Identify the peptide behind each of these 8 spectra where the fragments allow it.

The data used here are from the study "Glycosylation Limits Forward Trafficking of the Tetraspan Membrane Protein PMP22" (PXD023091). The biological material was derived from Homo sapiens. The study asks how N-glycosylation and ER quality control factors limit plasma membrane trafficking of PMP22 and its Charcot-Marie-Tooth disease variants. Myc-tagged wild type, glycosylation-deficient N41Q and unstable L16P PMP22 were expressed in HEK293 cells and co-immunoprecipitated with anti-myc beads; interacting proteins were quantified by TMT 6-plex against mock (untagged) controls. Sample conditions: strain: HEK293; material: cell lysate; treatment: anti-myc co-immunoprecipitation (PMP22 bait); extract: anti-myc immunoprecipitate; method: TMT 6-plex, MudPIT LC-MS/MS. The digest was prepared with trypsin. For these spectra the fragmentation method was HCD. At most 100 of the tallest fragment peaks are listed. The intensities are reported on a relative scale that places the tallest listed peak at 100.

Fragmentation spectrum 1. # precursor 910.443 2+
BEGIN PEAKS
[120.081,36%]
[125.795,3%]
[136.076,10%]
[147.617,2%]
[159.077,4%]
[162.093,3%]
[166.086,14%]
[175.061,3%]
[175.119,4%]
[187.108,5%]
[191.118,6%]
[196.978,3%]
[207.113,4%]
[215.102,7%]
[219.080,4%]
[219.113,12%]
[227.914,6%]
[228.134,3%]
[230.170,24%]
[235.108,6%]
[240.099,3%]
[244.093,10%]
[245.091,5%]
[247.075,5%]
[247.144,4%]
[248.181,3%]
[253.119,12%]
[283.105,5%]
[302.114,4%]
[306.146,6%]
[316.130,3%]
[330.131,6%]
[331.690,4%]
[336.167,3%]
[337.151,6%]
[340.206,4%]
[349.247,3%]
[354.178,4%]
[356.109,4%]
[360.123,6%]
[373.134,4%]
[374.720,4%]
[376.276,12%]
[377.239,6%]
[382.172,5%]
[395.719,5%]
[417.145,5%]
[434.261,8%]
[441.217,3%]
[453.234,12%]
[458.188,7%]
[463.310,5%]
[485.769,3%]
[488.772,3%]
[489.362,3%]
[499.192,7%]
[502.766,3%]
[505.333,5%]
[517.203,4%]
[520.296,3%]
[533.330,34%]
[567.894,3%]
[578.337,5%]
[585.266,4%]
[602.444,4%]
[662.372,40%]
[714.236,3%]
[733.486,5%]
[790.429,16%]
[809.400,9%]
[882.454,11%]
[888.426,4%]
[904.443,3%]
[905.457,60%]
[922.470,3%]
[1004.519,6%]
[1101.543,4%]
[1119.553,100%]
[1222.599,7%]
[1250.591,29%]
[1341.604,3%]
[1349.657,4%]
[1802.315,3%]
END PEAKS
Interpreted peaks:
y1: 166.086
y2: 253.119
b1: 377.239
b2: 434.261
b3: 533.330
b4: 662.372
b5: 790.429
b6: 905.457
b7: 1004.519
b8: 1119.553
b9: 1250.591
b10: 1349.657
y2-18: 235.108
y3-18: 306.146
b6-17: 888.426
b8-18: 1101.543
a1: 349.247
a3: 505.333
a9: 1222.599
int(AS): 159.077
int(DV-28): 187.108
int(FA-28): 191.118
int(DV): 215.102
int(DM-28): 219.080
int(FA): 219.113
int(QD): 244.093
int(DM): 247.075
int(VF): 247.144
int(DVD): 330.131
int(EQD): 373.134
int(QDVD): 458.188
imm. F: 120.081
tag ion: 230.170
Ranked matches:
1) (+229.16)-FGVEQDVDMVFASF (near certain)
Mods: a TMT 6/10/11-plex tag on the N-terminus
Monoisotopic mass: 1818.8701 Da
Bond coverage: 12 of 13

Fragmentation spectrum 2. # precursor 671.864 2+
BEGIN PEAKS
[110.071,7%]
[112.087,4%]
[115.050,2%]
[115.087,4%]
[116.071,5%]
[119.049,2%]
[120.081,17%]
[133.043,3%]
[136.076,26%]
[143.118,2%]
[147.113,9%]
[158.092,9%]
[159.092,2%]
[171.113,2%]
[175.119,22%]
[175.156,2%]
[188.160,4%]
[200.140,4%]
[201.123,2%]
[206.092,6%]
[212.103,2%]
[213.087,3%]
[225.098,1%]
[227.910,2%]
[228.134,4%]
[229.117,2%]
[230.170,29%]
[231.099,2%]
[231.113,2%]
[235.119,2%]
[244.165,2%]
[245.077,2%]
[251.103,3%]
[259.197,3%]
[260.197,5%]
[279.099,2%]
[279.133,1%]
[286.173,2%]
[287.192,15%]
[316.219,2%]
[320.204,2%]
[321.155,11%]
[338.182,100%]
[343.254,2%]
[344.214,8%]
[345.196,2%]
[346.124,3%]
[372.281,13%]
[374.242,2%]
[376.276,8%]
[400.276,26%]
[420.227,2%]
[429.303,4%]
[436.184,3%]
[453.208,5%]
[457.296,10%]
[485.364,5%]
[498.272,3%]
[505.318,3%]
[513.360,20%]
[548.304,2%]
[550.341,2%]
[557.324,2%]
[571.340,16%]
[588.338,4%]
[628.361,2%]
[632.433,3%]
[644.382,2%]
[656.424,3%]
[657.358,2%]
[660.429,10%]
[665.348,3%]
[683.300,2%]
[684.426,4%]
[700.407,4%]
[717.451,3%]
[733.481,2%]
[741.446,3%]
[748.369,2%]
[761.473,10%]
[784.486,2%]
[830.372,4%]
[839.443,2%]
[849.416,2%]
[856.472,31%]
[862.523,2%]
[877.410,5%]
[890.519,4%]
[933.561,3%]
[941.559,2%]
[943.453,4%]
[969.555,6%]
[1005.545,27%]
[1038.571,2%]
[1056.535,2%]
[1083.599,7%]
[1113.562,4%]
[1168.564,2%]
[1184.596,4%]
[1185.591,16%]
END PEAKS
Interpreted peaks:
y1: 175.119
y2: 338.182
y3: 453.208
y5: 683.300
y6: 830.372
y7: 943.453
y8: 1056.535
b1: 287.192
b2: 400.276
b3: 513.360
b4: 660.429
b5: 761.473
b6: 890.519
b7: 1005.545
y1-17: 158.092
y2-17: 321.155
y3-17: 436.184
a1: 259.197
a2: 372.281
a3: 485.364
a4: 632.433
a5: 733.481
a6: 862.523
int(TE-18): 213.087
int(TE): 231.099
int(ED): 245.077
int(DY-28): 251.103
int(DY): 279.099
int(TED): 346.124
int(IIF): 374.242
imm. R-17: 112.087
imm. F: 120.081
imm. Y: 136.076
tag ion: 230.170
Ranked matches:
1) (+229.16)-GIIFTEDYR (near certain)
Mods: a TMT 6/10/11-plex tag on the N-terminus
Monoisotopic mass: 1341.7132 Da
Bond coverage: 8 of 8

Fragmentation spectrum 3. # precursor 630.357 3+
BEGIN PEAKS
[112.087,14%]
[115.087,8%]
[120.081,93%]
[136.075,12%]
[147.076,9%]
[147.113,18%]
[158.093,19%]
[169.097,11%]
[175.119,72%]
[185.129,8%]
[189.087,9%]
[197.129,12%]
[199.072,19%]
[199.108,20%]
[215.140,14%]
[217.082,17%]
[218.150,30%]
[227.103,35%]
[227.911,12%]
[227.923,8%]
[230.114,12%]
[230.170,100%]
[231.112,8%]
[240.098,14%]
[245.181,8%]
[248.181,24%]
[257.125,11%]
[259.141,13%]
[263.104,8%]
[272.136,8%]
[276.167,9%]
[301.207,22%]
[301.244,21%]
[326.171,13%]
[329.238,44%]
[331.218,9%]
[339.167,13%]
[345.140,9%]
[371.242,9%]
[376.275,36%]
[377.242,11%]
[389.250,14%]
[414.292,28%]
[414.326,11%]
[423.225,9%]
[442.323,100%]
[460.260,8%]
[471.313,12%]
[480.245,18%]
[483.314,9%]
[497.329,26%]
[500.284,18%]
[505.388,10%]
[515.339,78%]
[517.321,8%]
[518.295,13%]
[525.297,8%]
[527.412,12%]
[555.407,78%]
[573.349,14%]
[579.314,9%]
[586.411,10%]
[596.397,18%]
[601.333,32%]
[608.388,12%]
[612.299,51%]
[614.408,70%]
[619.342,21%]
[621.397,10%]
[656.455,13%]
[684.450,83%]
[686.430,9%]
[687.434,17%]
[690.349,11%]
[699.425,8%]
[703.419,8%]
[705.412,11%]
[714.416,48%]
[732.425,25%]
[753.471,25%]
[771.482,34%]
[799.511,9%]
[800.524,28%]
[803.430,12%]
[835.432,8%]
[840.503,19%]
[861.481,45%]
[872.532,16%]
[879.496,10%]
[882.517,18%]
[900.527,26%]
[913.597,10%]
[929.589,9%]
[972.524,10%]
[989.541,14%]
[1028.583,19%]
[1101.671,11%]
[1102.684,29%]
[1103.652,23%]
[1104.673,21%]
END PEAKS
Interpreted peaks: no assignments
Ranked matches: unknown

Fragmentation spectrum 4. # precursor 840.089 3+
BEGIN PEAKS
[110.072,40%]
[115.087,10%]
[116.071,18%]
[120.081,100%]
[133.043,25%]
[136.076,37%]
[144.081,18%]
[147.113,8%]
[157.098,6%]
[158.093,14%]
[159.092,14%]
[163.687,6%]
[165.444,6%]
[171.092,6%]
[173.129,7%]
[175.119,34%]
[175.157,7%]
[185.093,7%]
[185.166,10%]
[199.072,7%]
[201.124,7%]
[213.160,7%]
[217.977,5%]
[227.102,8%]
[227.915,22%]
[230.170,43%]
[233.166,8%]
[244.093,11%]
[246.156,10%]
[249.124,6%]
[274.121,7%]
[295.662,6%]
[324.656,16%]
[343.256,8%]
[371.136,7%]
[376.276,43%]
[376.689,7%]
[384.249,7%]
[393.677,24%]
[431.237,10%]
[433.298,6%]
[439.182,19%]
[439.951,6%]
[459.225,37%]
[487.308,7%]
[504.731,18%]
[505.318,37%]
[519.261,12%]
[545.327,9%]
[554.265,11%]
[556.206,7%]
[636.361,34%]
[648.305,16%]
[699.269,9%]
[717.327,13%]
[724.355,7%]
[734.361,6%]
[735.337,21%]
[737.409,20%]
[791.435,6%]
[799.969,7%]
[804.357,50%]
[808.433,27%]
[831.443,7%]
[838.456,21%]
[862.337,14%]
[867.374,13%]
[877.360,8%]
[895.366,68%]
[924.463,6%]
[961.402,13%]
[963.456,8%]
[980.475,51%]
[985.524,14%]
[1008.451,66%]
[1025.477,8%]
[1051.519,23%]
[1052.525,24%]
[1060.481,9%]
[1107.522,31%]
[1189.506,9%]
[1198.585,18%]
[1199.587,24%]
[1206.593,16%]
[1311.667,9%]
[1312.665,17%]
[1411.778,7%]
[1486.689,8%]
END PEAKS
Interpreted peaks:
y1: 175.119
y2: 246.156
y4: 431.237
y7: 808.433
y9: 980.475
y10: 1051.519
y11: 1198.585
y12: 1311.667
y20^3+: 734.361
b3: 519.261
b4: 648.305
b5: 735.337
b6: 895.366
b7: 1008.451
b8: 1107.522
b9: 1206.593
y1-17: 158.093
y9-17: 963.456
b5-18: 717.327
b6-18: 877.360
a6: 867.374
int(AGD): 244.093
imm. F: 120.081
imm. C(cam): 133.043
imm. Y: 136.076
tag ion: 230.170
y10 iso1: 1052.525
y11 iso1: 1199.587
y12 iso1: 1312.665
Ranked matches:
1) (+229.16)-SSDESC(+57.02)LVVLFAGDYTIANAR via the M+1 peak (near certain)
Mods: a TMT 6/10/11-plex tag on the N-terminus and carbamidomethylation on C6
Monoisotopic mass: 2516.2420 Da
Bond coverage: 15 of 20

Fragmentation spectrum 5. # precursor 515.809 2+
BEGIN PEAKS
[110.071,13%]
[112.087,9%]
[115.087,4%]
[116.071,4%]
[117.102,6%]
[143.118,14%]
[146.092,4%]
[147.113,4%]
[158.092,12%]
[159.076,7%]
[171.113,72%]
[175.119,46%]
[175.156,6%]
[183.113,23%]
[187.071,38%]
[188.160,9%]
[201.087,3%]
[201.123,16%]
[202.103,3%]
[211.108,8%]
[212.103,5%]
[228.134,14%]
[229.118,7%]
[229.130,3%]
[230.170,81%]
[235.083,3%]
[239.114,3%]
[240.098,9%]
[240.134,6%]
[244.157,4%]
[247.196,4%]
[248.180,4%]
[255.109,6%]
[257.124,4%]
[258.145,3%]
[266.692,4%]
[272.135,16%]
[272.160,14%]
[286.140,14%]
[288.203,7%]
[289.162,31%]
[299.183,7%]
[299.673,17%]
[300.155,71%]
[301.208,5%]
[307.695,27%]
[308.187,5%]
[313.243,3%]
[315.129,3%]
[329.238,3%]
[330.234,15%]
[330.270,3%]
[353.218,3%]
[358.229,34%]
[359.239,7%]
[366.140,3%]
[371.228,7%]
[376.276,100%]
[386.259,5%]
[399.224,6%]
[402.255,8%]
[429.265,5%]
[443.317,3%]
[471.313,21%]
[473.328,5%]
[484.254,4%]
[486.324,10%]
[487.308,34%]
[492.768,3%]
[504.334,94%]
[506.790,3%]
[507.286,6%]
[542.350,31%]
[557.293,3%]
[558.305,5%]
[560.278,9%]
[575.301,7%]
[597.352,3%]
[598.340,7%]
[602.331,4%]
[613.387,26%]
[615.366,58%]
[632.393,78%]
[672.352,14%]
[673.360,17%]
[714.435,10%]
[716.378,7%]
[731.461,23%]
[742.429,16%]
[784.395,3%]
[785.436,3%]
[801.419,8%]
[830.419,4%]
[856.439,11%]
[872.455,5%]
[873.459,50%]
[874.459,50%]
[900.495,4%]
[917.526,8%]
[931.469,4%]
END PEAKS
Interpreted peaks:
y1: 376.276
y2: 504.334
y3: 632.393
y4: 731.461
y6: 917.526
b2: 171.113
b3: 300.155
b4: 399.224
y2-18: 486.324
y2-17: 487.308
y3-17: 615.366
y4-17: 714.435
y6-17: 900.495
a2: 143.118
a3: 272.160
a4: 371.228
int(GEV): 286.140
tag ion: 230.170
Ranked matches:
1) LGEVQQK(+229.16) (near certain)
Mods: a TMT 6/10/11-plex tag on K7
Monoisotopic mass: 1029.6021 Da
Bond coverage: 6 of 6

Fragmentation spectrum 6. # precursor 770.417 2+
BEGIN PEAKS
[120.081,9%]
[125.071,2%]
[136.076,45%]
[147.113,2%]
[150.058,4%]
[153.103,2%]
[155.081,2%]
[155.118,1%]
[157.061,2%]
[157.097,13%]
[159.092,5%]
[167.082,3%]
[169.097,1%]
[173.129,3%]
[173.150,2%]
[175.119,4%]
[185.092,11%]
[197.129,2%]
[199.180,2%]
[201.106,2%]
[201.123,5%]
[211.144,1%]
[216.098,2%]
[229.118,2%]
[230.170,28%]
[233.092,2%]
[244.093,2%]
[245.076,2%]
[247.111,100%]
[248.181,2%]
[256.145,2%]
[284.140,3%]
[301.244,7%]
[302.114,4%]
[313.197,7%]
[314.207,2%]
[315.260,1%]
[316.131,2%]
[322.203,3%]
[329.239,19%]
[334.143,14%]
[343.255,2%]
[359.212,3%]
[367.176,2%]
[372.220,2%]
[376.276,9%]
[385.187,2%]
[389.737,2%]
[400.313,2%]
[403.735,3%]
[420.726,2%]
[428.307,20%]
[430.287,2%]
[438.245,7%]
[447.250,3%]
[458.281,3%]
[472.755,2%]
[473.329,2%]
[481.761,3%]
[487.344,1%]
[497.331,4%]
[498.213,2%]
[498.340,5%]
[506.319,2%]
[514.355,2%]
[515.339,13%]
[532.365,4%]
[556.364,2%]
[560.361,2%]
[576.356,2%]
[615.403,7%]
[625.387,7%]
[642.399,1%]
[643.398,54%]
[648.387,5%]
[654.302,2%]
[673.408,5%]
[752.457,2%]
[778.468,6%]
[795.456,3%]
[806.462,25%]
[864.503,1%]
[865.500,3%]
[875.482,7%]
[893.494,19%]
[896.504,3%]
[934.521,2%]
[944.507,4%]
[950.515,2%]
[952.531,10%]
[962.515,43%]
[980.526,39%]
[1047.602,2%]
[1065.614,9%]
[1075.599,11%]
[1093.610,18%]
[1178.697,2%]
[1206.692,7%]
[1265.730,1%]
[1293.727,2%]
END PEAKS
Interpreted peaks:
y1: 150.058
y2: 247.111
y3: 334.143
b1: 329.239
b2: 428.307
b3: 515.339
b4: 643.398
b5: 806.462
b6: 893.494
b7: 980.526
b8: 1093.610
b9: 1206.692
b10: 1293.727
y3-18: 316.131
b3-18: 497.331
b4-18: 625.387
b6-18: 875.482
b7-18: 962.515
b8-18: 1075.599
a1: 301.244
a2: 400.313
a3: 487.344
a4: 615.403
a5: 778.468
a6: 865.500
a7: 952.531
a8: 1065.614
a9: 1178.697
a10: 1265.730
int(SP-28): 157.097
int(SP-18): 167.082
int(SL-28): 173.129
int(SP): 185.092
int(SL): 201.123
int(SQ): 216.098
int(SLL): 314.207
imm. Y: 136.076
tag ion: 230.170
Ranked matches:
1) (+229.16)-VVSQYSSLLSPM (near certain)
Mods: a TMT 6/10/11-plex tag on the N-terminus
Monoisotopic mass: 1538.8217 Da
Bond coverage: 11 of 11

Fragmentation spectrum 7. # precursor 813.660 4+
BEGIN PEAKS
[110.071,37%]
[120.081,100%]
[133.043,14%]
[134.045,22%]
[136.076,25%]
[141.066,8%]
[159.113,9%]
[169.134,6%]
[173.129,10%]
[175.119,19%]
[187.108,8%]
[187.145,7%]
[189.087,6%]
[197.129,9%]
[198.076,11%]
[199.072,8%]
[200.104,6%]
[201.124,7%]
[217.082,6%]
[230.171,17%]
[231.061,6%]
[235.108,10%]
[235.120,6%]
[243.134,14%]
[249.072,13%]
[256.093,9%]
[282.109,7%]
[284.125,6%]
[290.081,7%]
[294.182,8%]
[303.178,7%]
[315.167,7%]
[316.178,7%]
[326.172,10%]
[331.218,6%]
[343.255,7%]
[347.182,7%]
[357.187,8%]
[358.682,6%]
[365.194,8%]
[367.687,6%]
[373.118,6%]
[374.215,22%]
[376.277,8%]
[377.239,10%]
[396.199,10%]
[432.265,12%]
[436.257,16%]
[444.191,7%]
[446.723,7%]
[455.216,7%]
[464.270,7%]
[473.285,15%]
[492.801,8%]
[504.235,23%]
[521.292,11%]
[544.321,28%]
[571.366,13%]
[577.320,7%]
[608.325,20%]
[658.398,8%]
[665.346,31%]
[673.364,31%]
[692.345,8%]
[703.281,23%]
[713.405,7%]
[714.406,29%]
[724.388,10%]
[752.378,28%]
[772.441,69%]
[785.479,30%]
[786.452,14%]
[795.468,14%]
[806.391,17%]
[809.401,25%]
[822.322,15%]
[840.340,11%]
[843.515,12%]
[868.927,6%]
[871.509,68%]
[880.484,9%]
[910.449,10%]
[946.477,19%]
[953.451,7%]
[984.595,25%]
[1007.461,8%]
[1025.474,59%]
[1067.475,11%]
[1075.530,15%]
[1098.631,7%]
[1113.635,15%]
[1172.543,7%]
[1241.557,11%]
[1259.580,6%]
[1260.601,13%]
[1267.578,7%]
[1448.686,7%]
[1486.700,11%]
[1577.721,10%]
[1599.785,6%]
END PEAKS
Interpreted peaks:
y1: 175.119
y2: 303.178
y3: 374.215
y4: 473.285
y5: 544.321
y6: 673.364
y7: 786.452
y8: 946.477
y9: 1075.530
y11: 1260.601
y13: 1448.686
y14: 1577.721
b1: 343.255
b3: 571.366
b4: 658.398
b5: 772.441
b6: 871.509
b7: 984.595
b8: 1113.635
y3-17: 357.187
a6: 843.515
imm. C(cam): 133.043
tag ion: 230.171
Ranked matches:
1) (+229.16)-LLDSNVIEC(+57.02)TLSVESTGQEC(+57.02)LEAVAQR via the M+1 peak (near certain)
Mods: a TMT 6/10/11-plex tag on the N-terminus, carbamidomethylation on C9 and carbamidomethylation on C20
Monoisotopic mass: 3249.6060 Da
Bond coverage: 19 of 26

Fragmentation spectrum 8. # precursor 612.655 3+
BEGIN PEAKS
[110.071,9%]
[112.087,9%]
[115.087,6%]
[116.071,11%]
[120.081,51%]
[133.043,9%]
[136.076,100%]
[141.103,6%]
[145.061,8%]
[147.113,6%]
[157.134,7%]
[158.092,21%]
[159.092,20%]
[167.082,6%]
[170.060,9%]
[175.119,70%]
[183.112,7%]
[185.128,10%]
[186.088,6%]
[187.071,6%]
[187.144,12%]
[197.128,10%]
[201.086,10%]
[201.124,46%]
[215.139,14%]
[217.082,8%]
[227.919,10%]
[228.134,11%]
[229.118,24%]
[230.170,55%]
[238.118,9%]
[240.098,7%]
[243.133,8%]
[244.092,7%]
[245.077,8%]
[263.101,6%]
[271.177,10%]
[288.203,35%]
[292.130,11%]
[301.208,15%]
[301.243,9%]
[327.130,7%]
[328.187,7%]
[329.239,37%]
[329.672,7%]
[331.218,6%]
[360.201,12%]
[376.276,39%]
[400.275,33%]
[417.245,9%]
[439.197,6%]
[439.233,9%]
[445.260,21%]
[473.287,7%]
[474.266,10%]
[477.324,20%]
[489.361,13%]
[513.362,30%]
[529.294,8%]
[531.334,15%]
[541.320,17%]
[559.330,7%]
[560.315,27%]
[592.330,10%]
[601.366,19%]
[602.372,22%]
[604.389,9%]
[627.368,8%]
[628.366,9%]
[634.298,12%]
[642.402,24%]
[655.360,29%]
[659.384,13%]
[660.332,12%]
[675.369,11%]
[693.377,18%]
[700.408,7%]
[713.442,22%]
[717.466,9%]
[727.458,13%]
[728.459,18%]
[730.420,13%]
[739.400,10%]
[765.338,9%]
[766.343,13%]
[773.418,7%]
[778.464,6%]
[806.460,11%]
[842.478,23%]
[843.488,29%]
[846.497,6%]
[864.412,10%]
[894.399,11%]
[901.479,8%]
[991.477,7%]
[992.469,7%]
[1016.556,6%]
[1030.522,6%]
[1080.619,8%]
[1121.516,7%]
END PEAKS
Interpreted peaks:
y1: 175.119
y2: 288.203
y3: 417.245
y4: 474.266
y5: 634.298
y6: 765.338
y8: 992.469
y9: 1121.516
b1: 301.208
b2: 400.275
b3: 513.362
b4: 642.402
b5: 713.442
b6: 842.478
y1-17: 158.092
y2-17: 271.177
imm. R-17: 112.087
imm. C(cam): 133.043
tag ion: 230.170
y6 iso1: 766.343
b6 iso1: 843.488
Ranked matches:
1) (+229.16)-AVLEAEVQMC(+57.02)GELR via the M+2 peak (near certain)
Mods: a TMT 6/10/11-plex tag on the N-terminus and carbamidomethylation on C10
Monoisotopic mass: 1832.9327 Da
Bond coverage: 12 of 13